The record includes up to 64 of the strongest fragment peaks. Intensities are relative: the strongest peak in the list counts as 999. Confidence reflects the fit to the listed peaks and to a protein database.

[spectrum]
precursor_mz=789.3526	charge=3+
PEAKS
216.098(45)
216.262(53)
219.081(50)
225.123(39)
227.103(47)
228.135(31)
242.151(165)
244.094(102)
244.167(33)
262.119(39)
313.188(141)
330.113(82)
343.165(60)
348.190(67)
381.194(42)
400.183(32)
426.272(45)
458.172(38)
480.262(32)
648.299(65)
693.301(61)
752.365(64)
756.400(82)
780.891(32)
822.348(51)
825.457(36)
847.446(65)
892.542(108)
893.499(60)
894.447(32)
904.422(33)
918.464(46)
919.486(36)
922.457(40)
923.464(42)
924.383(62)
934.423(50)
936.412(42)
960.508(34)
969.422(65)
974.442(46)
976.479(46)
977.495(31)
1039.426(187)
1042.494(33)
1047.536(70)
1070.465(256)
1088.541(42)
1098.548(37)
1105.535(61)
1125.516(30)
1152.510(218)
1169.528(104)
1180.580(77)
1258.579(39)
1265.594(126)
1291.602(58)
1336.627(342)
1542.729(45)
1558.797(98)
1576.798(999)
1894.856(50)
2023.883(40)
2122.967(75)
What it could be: {"NEVEC[Carbamidomethyl]FTDLC[Carbamidomethyl]GTDGTLEHLR": "90%"}
Modifications: carbamidomethylation on C5 and carbamidomethylation on C10 | Precursor mass error: +1.9 ppm | Intensity explained: 11% | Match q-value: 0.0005
Explained peaks: {"b(2)": 244.094, "y(18)": 2122.967, "b(3)": 343.165, "y(16)": 1894.856, "a(2)": 216.098, "y(8)-NH3": 923.464, "y(17)": 2023.883, "y(8)-H2O": 922.457, "y(11)": 1258.579, "y(10)": 1098.548, "y(7)": 825.457}

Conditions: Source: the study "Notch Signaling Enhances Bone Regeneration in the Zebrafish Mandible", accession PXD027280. Organism: Danio rerio. Recorded for this sample: material: regenerating mandible tissue. Digestion was done with trypsin. The mass spectrometer was Q Exactive HF. Note that fragments of known charge are reported as if singly charged.